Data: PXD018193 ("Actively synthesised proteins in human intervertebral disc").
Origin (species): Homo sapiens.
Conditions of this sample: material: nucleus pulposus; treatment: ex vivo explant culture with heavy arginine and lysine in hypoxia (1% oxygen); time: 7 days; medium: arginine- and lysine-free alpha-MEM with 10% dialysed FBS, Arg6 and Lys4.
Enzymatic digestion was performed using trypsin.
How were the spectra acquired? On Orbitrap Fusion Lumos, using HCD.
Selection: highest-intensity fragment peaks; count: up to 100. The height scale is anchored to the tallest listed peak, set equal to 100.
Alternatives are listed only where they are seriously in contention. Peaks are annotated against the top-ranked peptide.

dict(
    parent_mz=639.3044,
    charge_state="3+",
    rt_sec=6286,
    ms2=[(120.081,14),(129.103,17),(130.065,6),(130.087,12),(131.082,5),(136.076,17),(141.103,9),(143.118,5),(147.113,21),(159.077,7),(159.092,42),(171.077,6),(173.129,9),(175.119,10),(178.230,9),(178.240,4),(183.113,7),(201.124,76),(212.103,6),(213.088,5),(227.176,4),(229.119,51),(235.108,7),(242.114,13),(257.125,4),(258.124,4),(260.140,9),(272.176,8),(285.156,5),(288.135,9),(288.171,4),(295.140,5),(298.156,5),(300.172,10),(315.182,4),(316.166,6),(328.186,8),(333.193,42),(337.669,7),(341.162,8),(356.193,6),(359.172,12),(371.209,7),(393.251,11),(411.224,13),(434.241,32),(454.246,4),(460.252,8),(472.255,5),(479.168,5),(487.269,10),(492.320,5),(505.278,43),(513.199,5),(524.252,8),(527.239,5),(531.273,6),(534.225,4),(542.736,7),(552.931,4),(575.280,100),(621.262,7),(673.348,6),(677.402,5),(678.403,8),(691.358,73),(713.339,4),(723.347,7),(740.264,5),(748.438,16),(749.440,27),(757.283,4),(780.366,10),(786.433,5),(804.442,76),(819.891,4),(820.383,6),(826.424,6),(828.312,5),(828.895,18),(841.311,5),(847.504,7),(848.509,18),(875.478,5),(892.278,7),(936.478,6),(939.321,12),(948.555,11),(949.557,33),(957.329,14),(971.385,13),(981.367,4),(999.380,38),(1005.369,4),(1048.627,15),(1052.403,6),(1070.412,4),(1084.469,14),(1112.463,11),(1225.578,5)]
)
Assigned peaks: y_1 (147.113); y_2 (333.193); y_3 (434.241); y_4 (505.278); y_5 (691.358); y_6 (804.442); y_12++ (723.347); y_13++ (780.366); y_14++ (828.895); y_14+++ (552.931); b_2 (159.077); b_8 (828.312); b_10 (999.380); b_11 (1112.463); y_1-H2O (129.103); y_1-NH3 (130.087); y_2-H2O (315.182); y_2-NH3 (316.166); y_4-H2O (487.269); y_5-H2O (673.348); y_5-NH3++ (337.669); y_6-H2O (786.433); y_14-H2O++ (819.891); y_14-NH3++ (820.383); b_3-H2O (242.114); b_10-H2O (981.367); a_2 (131.082); a_10 (971.385); a_11 (1084.469); NGI internal (285.156); WAT-H2O internal (341.162); WAT internal (359.172); IWA internal (371.209); IWAT internal (472.255); imm Y (136.076); imm W (159.092)
Possible sequences: {"ASTPNGYDNGIIWATWK with a sodium ion in place of a proton (+21.982 Da) (unlocalised)": "90%"}
Source protein: Fibrinogen gamma chain (FGG, P02679)
Protein positions: 383-399
Precursor neutral mass: 1914.891 Da